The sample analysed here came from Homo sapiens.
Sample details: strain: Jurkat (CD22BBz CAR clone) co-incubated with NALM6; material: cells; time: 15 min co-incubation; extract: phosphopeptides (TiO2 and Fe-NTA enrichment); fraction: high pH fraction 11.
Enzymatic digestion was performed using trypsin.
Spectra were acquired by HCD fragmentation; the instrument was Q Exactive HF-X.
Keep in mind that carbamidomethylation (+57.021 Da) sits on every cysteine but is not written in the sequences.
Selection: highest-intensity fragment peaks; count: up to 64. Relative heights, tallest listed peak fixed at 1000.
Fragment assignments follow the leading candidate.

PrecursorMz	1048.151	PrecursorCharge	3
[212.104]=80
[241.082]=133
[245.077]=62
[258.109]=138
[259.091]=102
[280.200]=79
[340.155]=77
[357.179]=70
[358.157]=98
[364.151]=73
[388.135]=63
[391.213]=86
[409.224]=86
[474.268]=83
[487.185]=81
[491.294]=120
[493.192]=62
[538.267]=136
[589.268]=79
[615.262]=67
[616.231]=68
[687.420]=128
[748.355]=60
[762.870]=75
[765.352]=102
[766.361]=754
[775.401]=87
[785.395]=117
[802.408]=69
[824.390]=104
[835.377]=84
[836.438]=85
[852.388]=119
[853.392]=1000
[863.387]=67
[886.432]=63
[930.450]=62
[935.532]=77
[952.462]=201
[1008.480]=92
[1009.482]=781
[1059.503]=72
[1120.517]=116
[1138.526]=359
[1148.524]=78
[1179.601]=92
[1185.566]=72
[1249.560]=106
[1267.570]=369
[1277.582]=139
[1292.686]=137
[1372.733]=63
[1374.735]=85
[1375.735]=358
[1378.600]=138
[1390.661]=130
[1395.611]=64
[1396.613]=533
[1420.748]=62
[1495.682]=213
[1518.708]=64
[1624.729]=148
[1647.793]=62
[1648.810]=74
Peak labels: y7 = 853.39, y9 = 1009.48, y6 = 766.36, y12 = 1396.61, y11 = 1267.57, y10 = 1138.53, y13 = 1495.68, y8 = 952.46, y14 = 1624.73, b10 = 1277.58, internal QE = 258.11, y12-H2O = 1378.60, b11-H3PO4 = 1292.69, y4 = 538.27, internal EE-H2O = 241.08, b11 = 1390.66, b6-H3PO4 = 687.42, b4-H3PO4 = 491.29, b6 = 785.40, y10-H2O = 1120.52, y11-H2O = 1249.56, b13++ = 824.39, internal EE = 259.09, b10-H3PO4 = 1179.60, b13-H3PO4++ = 775.40, y3-H2O = 391.21, y3 = 409.22, y7-H2O = 835.38, internal PMEE = 487.19, b2 = 280.20, b4 = 589.27, b9 = 1148.52, b8-H3PO4 = 935.53, internal TFD = 364.15, internal QEV = 357.18, internal PMEEE = 616.23, b12 = 1518.71, internal EEE = 388.14, b7 = 886.43, internal DE = 245.08, internal TFDE = 493.19, b12-H3PO4 = 1420.75
Top candidate: FK(+4)T(ph)QPVTFDEIQEVEEEGVSPMEEEK(+4) (99%)
Share of listed intensity explained: 79% | Bond coverage: 18 of 25 | From protein: Uncharacterized protein C11orf96 (C11orf96, Q7Z7L8) | Organism: Homo sapiens